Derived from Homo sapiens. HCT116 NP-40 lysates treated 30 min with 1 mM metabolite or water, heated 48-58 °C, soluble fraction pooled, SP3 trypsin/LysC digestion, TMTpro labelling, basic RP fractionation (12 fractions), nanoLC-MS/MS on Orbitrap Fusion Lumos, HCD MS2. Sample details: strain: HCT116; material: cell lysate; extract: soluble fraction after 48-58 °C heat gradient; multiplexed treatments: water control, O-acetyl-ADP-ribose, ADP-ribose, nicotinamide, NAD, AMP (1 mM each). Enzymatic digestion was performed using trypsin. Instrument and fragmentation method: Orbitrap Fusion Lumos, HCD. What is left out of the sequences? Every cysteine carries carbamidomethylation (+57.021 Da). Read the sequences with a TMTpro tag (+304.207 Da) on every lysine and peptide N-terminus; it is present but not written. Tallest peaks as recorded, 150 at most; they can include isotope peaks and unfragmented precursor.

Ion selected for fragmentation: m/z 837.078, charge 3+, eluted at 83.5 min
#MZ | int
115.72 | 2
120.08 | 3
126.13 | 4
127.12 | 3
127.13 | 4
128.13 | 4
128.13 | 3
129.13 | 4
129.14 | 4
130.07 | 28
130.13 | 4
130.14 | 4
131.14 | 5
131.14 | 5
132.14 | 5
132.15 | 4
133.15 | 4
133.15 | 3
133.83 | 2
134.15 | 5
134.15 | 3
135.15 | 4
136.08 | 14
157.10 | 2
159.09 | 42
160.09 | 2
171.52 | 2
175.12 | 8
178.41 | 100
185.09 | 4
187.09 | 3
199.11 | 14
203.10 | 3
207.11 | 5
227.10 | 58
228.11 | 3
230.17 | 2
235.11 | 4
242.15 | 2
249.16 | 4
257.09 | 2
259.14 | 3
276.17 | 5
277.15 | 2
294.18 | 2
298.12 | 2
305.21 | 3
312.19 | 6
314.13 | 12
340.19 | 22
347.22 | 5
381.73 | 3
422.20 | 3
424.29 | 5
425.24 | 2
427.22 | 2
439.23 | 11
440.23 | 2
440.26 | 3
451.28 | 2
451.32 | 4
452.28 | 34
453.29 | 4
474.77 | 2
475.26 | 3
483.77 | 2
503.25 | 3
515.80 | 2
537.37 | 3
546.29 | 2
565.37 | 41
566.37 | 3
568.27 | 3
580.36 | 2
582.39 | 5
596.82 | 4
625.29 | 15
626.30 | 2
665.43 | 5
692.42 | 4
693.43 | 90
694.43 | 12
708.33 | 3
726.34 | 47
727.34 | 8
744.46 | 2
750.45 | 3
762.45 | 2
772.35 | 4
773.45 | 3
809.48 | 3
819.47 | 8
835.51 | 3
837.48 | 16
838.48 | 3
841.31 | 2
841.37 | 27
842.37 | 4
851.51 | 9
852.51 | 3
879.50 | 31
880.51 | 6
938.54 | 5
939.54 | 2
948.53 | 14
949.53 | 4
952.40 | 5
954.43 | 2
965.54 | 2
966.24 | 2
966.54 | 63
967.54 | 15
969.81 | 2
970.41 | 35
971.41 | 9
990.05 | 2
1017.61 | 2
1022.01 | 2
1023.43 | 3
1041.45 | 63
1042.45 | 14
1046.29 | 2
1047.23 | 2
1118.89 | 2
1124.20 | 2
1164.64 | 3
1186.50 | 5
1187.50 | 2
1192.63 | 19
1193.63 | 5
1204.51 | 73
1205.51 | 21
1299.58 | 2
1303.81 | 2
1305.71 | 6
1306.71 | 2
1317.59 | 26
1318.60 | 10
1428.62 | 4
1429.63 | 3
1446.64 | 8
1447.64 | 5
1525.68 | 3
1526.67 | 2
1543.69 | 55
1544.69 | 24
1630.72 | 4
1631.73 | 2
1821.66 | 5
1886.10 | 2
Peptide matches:
1. FIQWSPEIYAEDTGEYTR, probability 99%
Molecular formula: C109[13C]7H166N24[15N]2O36; Monoisotopic mass: 2508.2134 Da; Matched intensity: 81%; Bond coverage: 17 of 17; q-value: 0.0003; Protein's organism: Homo sapiens; Specificity: one end was not made by the enzyme
Peak assignments:
175.12: y(1)+
276.17: y(2)+
439.23: y(3)+
568.27: y(4)+
625.29: y(5)+
726.34: y(6)+
841.37: y(7)+
970.41: y(8)+
1041.45: y(9)+
1204.51: y(10)+
1317.59: y(11)+
1446.64: y(12)+
1543.69: y(13)+
772.35: y(13)++
1630.72: y(14)+
452.28: b(1)+
565.37: b(2)+
693.43: b(3)+
879.50: b(4)+
966.54: b(5)+
1192.63: b(7)+
1305.71: b(8)+
259.14: y(2)-NH3+
422.20: y(3)-NH3+
708.33: y(6)-H2O+
952.40: y(8)-H2O+
1023.43: y(9)-H2O+
1186.50: y(10)-H2O+
1299.58: y(11)-H2O+
1428.62: y(12)-H2O+
1525.68: y(13)-H2O+
948.53: b(5)-H2O+
424.29: a(1)+
537.37: a(2)+
665.43: a(3)+
851.51: a(4)+
938.54: a(5)+
1164.64: a(7)+
157.10: int(SP-CO)
185.09: int(SP)
199.11: int(PE-CO)
207.11: int(YA-CO)
227.10: int(PE)
235.11: int(YA)
242.15: int(IQ)
249.16: int(IY-CO)
277.15: int(IY)
314.13: int(SPE)
340.19: int(PEI)
427.22: int(SPEI)
503.25: int(PEIY)
120.08: immonium F
136.08: immonium Y
159.09: immonium W
305.21: cleaved tag
126.13: reporter
127.12: reporter
127.13: reporter
128.13: reporter
128.13: reporter
129.13: reporter
129.14: reporter
130.13: reporter
130.14: reporter
131.14: reporter
131.14: reporter
132.14: reporter
132.15: reporter
133.15: reporter
133.15: reporter
134.15: reporter
134.15: reporter
135.15: reporter
160.09: immonium W iso1
228.11: int(PE) iso1
440.23: y(3)+ iso1
453.29: b(1)+ iso1
566.37: b(2)+ iso1
626.30: y(5)+ iso1
694.43: b(3)+ iso1
727.34: y(6)+ iso1
842.37: y(7)+ iso1
852.51: a(4)+ iso1
880.51: b(4)+ iso1
939.54: a(5)+ iso1
949.53: b(5)-H2O+ iso1
967.54: b(5)+ iso1
971.41: y(8)+ iso1
1042.45: y(9)+ iso1
1187.50: y(10)-H2O+ iso1
1193.63: b(7)+ iso1
1205.51: y(10)+ iso1
1306.71: b(8)+ iso1
1318.60: y(11)+ iso1
1429.63: y(12)-H2O+ iso1
1447.64: y(12)+ iso1
1526.67: y(13)-H2O+ iso1
1544.69: y(13)+ iso1
1631.73: y(14)+ iso1